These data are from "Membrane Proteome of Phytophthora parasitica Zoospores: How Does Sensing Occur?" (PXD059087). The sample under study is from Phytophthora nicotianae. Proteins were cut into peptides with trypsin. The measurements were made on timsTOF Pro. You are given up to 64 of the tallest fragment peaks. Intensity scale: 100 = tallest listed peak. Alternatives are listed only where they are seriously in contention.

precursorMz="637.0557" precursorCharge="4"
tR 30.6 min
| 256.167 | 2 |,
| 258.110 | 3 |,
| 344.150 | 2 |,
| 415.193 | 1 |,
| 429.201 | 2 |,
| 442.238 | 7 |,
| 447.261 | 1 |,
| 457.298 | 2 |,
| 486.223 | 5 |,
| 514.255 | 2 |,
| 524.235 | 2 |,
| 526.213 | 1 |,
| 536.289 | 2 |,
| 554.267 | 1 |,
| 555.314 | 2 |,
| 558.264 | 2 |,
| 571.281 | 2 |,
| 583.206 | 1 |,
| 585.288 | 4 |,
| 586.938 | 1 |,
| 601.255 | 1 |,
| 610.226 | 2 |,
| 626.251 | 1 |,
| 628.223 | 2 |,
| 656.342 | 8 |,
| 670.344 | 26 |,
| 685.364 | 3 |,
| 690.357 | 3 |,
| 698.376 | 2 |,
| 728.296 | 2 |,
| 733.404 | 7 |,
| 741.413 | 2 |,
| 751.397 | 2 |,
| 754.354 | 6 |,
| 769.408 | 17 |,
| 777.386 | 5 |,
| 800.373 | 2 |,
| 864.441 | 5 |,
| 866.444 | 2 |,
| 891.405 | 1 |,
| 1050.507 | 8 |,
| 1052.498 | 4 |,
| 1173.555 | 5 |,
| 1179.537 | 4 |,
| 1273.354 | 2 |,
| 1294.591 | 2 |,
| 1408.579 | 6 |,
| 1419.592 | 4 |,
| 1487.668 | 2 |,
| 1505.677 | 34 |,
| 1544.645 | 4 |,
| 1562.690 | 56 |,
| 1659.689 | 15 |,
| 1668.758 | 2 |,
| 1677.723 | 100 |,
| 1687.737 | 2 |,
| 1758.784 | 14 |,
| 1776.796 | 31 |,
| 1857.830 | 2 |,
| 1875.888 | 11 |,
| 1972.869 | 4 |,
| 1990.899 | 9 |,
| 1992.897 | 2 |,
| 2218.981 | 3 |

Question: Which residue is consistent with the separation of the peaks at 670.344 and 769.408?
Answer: The residue mass of valine (V) is 99.068, which matches the gap of 99.064.

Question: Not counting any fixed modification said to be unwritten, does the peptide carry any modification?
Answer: No, none.

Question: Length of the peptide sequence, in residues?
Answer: Residues: 24.

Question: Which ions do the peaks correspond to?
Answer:
256.167 b3+
258.110 AAD internal
344.150 DID internal
429.201 DVVD internal
442.238 b5+
457.298 y4+
555.314 b6+
670.344 b7+
733.404 y6+
741.413 a8+
751.397 b8-H2O+
769.408 b8+
864.441 y7+
1050.507 y9+
1052.498 y19++
1179.537 y10+
1294.591 y11+
1487.668 y13-H2O+
1505.677 y13+
1562.690 y14+
1659.689 y15-H2O+
1677.723 y15+
1758.784 y16-H2O+
1776.796 y16+
1857.830 y17-H2O+
1875.888 y17+
1972.869 y18-H2O+
1990.899 y18+
2218.981 y20+

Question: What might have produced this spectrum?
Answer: AIAADIDVVDGPNDEGEMFERPGK
Confidence: 0.99

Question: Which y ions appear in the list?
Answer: y4, y6, y7, y9, y10, y11, y13, y14, y15, y16, y17, y18, y19 and y20.

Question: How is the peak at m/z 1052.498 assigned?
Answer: The ion observed at m/z 1052.498 is y19++. It represents the last 19 residues (IDVVDGPNDEGEMFERPGK), charge 2+.

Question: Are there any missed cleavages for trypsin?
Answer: It has none.

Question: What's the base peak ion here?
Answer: For m/z 1677.723, the assignment is y15+: the last 15 residues (DGPNDEGEMFERPGK), charge 1+.